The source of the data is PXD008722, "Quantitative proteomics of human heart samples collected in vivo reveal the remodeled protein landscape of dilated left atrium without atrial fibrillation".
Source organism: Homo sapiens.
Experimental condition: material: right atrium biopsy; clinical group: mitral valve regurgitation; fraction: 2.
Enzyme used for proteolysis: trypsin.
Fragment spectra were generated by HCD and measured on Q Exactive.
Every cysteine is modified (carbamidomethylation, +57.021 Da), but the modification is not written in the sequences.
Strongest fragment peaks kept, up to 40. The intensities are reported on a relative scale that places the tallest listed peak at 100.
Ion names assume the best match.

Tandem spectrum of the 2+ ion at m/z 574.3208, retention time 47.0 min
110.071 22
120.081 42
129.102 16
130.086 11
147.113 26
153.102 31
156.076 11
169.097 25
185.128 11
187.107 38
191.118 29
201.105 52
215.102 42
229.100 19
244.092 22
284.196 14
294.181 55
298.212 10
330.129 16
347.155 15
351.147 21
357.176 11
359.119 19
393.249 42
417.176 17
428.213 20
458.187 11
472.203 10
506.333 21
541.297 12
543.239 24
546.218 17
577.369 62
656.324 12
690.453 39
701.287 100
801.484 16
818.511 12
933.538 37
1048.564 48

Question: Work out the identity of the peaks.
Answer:
y5: 577.37
y2: 294.18
y9: 1048.56
F immonium: 120.08
b2: 215.10
y3: 393.25
y6: 690.45
a2: 187.11
y8: 933.54
y1: 147.11
DQ internal: 244.09
y4: 506.33
DQIA internal: 428.21
DDQ internal: 359.12
y1-H2O: 129.10
y7-NH3: 801.48
b3: 330.13
AIV internal: 284.20
y7: 818.51
DQI internal: 357.18
IA internal: 185.13
y1-NH3: 130.09
b4: 458.19
IAI internal: 298.21
DDQI internal: 472.20

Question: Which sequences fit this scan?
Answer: VDDQIAIVFK
Confidence in the match: very high, 99%